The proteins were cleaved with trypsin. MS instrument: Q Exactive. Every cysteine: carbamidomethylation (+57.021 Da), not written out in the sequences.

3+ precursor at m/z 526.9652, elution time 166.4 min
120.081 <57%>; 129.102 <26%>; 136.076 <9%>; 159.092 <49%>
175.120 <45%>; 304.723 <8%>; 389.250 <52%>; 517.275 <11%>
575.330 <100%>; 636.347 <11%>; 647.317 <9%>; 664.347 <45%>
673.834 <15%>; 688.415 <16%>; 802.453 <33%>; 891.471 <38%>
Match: KPYQFLNIWTLR
Confidence in the match: confident, 99%
Could also be: -
Mods: none; Monoisotopic mass: 1577.8718 Da; Error: +1.2 ppm; Explained intensity: 91%; Bond coverage: 7 of 11; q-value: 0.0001; Neutral mass: 1577.874 Da
Interpreted peaks: 120.081 is immonium F; 136.076 is immonium Y; 159.092 is immonium W; 175.120 is y1; 389.250 is y3; 517.275 is b4; 575.330 is y4; 636.347 is a5; 647.317 is b5-NH3; 664.347 is b5; 688.415 is y5; 802.453 is y6; 891.471 is b7